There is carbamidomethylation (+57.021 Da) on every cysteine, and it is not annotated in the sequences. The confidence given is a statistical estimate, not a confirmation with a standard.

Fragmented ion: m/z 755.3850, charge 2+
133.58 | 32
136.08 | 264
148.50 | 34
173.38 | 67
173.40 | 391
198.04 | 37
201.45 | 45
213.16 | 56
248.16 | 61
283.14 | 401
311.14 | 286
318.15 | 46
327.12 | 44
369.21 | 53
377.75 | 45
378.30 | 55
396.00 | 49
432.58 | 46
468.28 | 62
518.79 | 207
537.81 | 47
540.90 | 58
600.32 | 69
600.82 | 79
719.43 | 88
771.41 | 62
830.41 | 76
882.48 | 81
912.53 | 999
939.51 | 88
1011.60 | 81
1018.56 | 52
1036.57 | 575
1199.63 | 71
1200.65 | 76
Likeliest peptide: FYYPGYGVTTITK, 0.99
Modified residues: none
Molecular formula: C74H104N14O20
Calculated monoisotopic mass: 1508.7551 Da
Precursor mass error: +0.2 ppm
Backbone bonds with an ion: 6 of 12
Protein: Cytochrome c oxidase subunit 2 (ctaC1, A0A0D8FYN9)
Organism: Ferrimicrobium acidiphilum
Order taken from the database: F1-Y2, G7-I11, T12-K13
Fragment assignments: 1036.57 is y10, 283.14 is a2, 311.14 is b2, 136.08 is immonium Y, 518.79 is y10++, 719.43 is y7, 939.51 is y9, 882.48 is y8, 600.82 is y11++ 13C, 1199.63 is y11, 600.32 is y11++, 248.16 is y2, 1018.56 is y10-H2O, 318.15 is int YPG

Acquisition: The sample was sourced from Ferrimicrobium acidiphilum DSM 19497. Cells lysed in 1% SDS with sonication, reduced with TCEP, alkylated with iodoacetamide, chloroform-methanol precipitated, trypsin digested, SepPak cleaned, basic reverse phase fractionated into 12 fractions; nano C18 LC on Orbitrap Fusion, DDA HCD. Recorded for this sample: run type: fraction series; strain: DSM 19497; material: cells; fraction: basic reverse phase fraction 02. Proteins were cut into peptides with trypsin. Acquisition: HCD on Orbitrap Fusion.